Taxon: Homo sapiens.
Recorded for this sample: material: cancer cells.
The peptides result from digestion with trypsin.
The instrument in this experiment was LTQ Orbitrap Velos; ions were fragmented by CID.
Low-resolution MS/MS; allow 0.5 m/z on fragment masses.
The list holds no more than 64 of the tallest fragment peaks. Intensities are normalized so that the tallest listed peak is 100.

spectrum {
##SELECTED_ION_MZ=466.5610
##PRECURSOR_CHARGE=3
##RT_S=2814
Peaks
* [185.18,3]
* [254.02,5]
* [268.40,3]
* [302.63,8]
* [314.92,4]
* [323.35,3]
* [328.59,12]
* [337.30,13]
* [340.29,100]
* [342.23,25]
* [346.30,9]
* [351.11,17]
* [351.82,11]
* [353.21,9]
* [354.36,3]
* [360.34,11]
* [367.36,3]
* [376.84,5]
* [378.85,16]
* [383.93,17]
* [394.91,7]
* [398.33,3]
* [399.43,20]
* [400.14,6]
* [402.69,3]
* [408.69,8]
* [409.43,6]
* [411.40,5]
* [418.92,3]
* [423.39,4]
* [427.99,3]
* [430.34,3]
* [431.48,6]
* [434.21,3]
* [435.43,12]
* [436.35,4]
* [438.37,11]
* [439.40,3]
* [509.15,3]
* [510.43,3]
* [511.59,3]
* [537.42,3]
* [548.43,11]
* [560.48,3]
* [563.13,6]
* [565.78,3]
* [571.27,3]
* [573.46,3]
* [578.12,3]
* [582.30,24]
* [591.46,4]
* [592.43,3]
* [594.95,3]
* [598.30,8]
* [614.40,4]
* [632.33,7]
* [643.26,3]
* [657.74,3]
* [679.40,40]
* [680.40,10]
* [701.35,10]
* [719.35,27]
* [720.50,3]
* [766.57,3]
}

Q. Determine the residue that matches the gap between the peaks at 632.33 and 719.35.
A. A residue mass of 87.03, that of serine (S), matches the observed gap of 87.02.

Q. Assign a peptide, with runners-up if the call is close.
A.
  SPHYFSPFRPY 99%

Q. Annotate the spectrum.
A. b2 = 185.18 | y5²⁺ = 340.29 | b6²⁺ = 360.34 | y6²⁺ = 383.93 | b7²⁺ = 408.69 | y4 = 582.30 | b5 = 632.33 | y5 = 679.40 | y5+i = 680.40 | b6-H2O = 701.35 | b6 = 719.35 | b6+i = 720.50